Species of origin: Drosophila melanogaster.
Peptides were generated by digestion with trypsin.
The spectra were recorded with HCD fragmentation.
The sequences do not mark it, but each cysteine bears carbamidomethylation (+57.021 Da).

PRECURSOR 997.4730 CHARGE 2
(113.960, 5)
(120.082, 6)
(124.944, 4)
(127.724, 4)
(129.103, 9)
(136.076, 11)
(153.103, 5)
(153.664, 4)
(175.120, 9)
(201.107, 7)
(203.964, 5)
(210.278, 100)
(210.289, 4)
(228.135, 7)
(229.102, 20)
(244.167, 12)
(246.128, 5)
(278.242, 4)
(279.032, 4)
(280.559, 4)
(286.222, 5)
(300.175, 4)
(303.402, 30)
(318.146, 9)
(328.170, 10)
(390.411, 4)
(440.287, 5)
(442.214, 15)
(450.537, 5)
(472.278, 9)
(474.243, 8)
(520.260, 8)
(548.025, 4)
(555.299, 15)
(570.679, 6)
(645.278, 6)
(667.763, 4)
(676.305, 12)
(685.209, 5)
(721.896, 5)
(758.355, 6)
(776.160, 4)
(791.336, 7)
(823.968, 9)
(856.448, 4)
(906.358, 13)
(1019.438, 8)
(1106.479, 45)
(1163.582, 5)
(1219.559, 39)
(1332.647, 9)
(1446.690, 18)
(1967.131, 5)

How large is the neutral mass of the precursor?
1992.931 Da, which is the difference m/z − 1.00728 multiplied by 2.

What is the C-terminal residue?
R, arginine.

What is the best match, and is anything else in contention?
GYPMVNIISIDDSDANNR (0.99)

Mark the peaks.
y10 1106.479, y11 1219.559, y13 1446.690, PMVN internal 442.214, PMVNI internal 555.299, y8 906.358, y6 676.305, imm. Y 136.076, PMV internal 328.170, y12 1332.647, b3 318.146, y1 175.120, y4 474.243, y9 1019.438, y7 791.336, b6-NH3 645.278, b7-NH3 758.355, VNII internal 440.287

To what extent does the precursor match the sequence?
Taking 997.4678 as the calculated m/z, the error equals +5.2 ppm.